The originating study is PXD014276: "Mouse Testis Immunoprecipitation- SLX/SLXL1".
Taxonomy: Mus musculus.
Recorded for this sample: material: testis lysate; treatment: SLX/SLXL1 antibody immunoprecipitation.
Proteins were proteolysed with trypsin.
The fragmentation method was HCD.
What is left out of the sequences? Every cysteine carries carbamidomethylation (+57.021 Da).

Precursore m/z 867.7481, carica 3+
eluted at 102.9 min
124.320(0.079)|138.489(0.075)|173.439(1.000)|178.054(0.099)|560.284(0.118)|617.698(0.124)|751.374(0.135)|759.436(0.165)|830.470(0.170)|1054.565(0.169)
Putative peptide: NHLSGEICEMQTEELAGNSQILK, low, 60%; alternatively anything else, low, 40%
Neutral mass: 2600.222 Da
Interpreted peaks: 751.374 (b7) | 759.436 (y7) | 830.470 (y8)